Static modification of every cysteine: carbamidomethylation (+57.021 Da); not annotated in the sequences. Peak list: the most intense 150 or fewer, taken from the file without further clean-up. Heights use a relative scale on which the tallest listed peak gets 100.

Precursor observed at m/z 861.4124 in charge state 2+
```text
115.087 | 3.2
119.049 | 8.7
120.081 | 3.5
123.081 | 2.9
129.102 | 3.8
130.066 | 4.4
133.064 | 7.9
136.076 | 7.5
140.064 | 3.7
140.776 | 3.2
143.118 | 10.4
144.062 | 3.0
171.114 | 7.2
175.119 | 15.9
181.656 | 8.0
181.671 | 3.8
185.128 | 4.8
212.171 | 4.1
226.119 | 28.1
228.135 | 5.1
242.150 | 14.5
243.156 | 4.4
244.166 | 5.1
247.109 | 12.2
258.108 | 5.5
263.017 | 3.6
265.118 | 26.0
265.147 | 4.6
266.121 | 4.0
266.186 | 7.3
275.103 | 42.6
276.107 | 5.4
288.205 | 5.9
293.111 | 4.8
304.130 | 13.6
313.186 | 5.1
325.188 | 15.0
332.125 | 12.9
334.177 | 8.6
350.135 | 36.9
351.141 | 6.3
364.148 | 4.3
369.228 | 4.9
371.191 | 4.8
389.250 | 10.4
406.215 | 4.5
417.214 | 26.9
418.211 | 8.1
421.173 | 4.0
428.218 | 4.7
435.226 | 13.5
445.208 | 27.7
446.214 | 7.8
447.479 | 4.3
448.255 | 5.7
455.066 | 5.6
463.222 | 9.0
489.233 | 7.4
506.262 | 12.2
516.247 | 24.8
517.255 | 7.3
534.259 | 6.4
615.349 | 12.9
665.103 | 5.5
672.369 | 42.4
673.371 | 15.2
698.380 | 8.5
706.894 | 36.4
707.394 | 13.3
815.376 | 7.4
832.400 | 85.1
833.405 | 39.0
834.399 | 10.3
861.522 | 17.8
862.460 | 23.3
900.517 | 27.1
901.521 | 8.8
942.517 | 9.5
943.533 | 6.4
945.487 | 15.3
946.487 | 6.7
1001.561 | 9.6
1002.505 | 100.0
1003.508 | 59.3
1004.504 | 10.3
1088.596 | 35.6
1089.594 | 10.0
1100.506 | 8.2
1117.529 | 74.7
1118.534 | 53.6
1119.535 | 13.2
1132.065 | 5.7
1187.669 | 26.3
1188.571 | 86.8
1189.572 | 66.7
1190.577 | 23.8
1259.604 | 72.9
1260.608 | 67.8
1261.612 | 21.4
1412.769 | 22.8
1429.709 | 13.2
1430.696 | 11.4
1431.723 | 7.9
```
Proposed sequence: EYGLAADGICGPETLR (prob. 0.99)
Elemental formula: C73H116N20O26S
Theoretical neutral mass: 1720.8090 Da
Precursor error: +0.7 ppm
Share of listed intensity explained: 70%
Bonds covered: 13 of 15
Protein match: N-acetylmuramoyl-L-alanine amidase CwlM (cwlM, L7N653)
Position in protein: 143-158
Neutral mass: 1720.810 Da
Stretches of unproven order: E1-Y2, P12-E13
Annotation: imm Y = 136.08; internal GL-CO = 143.12; internal GL = 171.11; y1+ = 175.12; internal LA = 185.13; internal GLA = 242.15; internal GLA M+1 = 243.16; internal AAD = 258.11; a2+ = 265.12; a2+ M+1 = 266.12; b2-H2O+ = 275.10; b2-H2O+ M+1 = 276.11; y2+ = 288.21; b2+ = 293.11; internal GLAA = 313.19; b3-H2O+ = 332.13; internal YGL = 334.18; b3+ = 350.14; b3+ M+1 = 351.14; internal LAAD = 371.19; y3+ = 389.25; a4+ = 435.23; b4-H2O+ = 445.21; b4-H2O+ M+1 = 446.21; b4+ = 463.22; a5+ = 506.26; b5-H2O+ = 516.25; b5-H2O+ M+1 = 517.26; b5+ = 534.26; y5+ = 615.35; y6+ = 672.37; y6+ M+1 = 673.37; y7-NH3+ = 815.38; y7+ = 832.40; y7+ M+1 = 833.41; y8+ = 945.49; y8+ M+1 = 946.49; y9+ = 1002.51; y9+ M+1 = 1003.51; y9+ M+2 = 1004.50; y10-NH3+ = 1100.51; y10+ = 1117.53; y10+ M+1 = 1118.53; y10+ M+2 = 1119.54; y11+ = 1188.57; y11+ M+1 = 1189.57; y11+ M+2 = 1190.58; y12+ = 1259.60; y12+ M+1 = 1260.61; y12+ M+2 = 1261.61; y14+ = 1429.71

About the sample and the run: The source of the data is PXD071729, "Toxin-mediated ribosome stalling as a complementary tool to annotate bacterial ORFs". Taxon: Mycobacterium tuberculosis H37Rv. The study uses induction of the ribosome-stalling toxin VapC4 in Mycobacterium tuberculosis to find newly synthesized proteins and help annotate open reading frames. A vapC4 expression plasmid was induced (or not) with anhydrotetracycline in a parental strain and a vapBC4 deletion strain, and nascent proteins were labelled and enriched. The protease used was trypsin. The experiment used Orbitrap Eclipse as its mass spectrometer.